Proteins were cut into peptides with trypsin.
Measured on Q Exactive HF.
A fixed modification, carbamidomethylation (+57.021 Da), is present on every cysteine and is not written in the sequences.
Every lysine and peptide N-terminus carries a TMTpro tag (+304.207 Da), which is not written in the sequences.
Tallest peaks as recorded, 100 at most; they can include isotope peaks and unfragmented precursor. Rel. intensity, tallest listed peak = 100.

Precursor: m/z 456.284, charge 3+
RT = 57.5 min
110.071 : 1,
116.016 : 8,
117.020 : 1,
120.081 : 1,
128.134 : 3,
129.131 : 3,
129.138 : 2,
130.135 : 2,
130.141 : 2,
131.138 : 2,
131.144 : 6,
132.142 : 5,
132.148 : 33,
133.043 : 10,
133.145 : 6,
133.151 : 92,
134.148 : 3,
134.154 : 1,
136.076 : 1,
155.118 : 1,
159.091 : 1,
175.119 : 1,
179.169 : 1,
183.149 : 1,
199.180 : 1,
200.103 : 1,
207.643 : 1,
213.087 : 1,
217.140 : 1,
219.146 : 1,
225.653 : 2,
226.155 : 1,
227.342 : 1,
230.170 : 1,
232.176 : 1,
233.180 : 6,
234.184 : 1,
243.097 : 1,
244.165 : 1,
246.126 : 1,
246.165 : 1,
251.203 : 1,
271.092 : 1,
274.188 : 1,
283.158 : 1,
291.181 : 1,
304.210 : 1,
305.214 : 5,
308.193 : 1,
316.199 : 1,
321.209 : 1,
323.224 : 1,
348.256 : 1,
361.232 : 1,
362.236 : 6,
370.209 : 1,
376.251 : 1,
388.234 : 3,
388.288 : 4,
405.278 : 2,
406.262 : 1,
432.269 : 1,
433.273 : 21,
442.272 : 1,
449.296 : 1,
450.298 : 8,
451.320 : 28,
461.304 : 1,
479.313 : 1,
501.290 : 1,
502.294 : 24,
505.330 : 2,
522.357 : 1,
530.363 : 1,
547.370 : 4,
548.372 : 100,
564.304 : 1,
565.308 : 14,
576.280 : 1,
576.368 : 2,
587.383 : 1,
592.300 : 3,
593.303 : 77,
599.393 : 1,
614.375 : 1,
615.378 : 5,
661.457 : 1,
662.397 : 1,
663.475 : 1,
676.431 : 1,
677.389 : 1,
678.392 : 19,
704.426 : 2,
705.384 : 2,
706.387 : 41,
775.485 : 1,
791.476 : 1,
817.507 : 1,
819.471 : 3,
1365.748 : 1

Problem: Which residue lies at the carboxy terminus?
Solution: Residue: lysine (K).

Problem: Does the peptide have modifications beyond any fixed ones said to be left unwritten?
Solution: The answer is no.

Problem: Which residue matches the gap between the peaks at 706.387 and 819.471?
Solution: Taking the difference yields 113.084, in agreement with leucine or isoleucine (L/I), residue mass 113.084.

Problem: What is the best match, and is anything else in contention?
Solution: GACLLPK [very high, 99%]

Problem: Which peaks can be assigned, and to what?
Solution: y2 548.37, tag reporter 133.15, b3 593.30, b4 706.39, tag reporter 132.15, y1 451.32, b2 433.27, a4 678.39, a3 565.31, imm. C(cam) 133.04, tag reporter 131.14, tag reporter 133.15, b1 362.24, intact tag 305.21, tag reporter 132.14, tag reporter 128.13, b5 819.47, tag reporter 134.15, tag reporter 129.13, tag reporter 130.14, tag reporter 130.14, a2 405.28, tag reporter 131.14, tag reporter 129.14, a5 791.48, y3 661.46, y2-H2O 530.36, tag reporter 134.15

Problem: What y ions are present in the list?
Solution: y1, y2 and y3.

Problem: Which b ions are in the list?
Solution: b1, b2, b3, b4 and b5.

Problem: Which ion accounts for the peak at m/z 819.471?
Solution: Ion b5 is the peak at m/z 819.471: the first 5 residues (GACLL), charge 1+.

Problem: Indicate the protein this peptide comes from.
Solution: Albumin (ALB, P02769, Bos taurus), residues 198 to 204.